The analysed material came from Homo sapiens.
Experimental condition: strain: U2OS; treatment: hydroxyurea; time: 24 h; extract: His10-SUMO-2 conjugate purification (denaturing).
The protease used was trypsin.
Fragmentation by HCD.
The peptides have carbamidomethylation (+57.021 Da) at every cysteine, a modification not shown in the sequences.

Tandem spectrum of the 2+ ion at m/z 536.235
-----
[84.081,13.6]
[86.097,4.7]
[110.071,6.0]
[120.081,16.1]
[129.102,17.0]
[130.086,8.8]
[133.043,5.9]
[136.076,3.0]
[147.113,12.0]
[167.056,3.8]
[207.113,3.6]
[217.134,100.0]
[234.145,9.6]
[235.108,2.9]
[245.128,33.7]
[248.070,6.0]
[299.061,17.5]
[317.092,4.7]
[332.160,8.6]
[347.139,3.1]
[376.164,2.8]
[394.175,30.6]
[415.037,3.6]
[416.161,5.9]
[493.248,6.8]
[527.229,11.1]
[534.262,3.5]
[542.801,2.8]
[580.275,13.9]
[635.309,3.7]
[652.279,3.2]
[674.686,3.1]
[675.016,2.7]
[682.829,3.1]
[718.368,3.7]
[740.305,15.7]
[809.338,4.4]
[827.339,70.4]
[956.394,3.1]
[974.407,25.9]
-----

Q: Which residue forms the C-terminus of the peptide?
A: Residue: lysine (K).

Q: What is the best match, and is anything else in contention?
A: PFSCSVCSK
ID confidence: very strong
Close rivals: nothing close

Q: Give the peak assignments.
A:
ion	m/z
y1	147.113
y2	234.145
y3	394.175
y4	493.248
y5	580.275
y6	740.305
y7	827.339
y8	974.407
b2	245.128
b3	332.160
y1-18	129.102
y1-17	130.086
y3-18	376.164
y8-18	956.394
a2	217.134
precursor-18^2	527.229
internal FS-28	207.113
internal FS	235.108
internal SC	248.070
internal CSV	347.139
K-17 immonium	84.081
F immonium	120.081
C(cam) immonium	133.043

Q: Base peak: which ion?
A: m/z 217.134 is a2: the first 2 residues (PF), charge 1+, minus CO.